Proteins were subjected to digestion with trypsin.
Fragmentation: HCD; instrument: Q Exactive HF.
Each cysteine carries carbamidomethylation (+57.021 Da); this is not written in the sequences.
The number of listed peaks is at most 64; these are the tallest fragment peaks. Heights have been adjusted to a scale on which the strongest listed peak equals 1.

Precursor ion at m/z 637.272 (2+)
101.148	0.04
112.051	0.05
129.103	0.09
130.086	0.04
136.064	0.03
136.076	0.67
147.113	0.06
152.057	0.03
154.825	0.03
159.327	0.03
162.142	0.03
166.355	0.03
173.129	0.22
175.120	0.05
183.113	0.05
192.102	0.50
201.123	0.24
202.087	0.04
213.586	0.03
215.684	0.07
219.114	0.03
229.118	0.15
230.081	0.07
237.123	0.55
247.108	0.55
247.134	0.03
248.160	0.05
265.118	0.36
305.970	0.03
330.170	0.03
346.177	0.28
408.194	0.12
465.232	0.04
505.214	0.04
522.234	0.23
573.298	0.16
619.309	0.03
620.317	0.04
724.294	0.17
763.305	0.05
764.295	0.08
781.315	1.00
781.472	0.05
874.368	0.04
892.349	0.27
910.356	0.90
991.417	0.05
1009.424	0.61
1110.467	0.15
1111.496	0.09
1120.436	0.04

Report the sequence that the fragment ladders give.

The precursor appears at m/z 637.272 with charge 2+; its neutral mass is 1272.529 Da.

The y ions, taken from the C-terminus, build up from water plus a proton (19.018):
y1 147.113: +128.095 = K
y2 248.160: +101.047 = T
y3 408.194: +160.034 = C(+57.02)
y4 522.234: +114.040 = N
y6 724.294: +202.060 = a gap that could be A + M, or D + S
y7 781.315: +57.021 = G
y8 910.356: +129.041 = E
y9 1009.424: +99.068 = V
y10 1110.467: +101.043 = T
Difference between MH+ and the last y ion: 163.07 = Y

Together the steps give YTVEG{202.060}NCTK, with each open stretch written as its mass.

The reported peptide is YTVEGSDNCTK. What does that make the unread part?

202.060: SD, 202.059 by calculation
Whole peptide: calculated 1272.529 Da, measured 1272.529.

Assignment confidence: high
Fragment ions:
  781.315 y7
  910.356 y8
  136.076 imm Y
  1009.424 y9
  237.123 a2
  247.108 b2-H2O
  265.118 b2
  346.177 b3-H2O
  892.349 y8-H2O
  201.123 internal TV
  522.234 y4
  173.129 internal TV-CO
  724.294 y6
  1110.467 y10
  229.118 internal VE
  408.194 y3
  129.103 y1-H2O
  764.295 y7-NH3
  147.113 y1
  183.113 internal TV-H2O
  991.417 y9-H2O
  248.160 y2
  763.305 y7-H2O
  130.086 y1-NH3
  505.214 y9++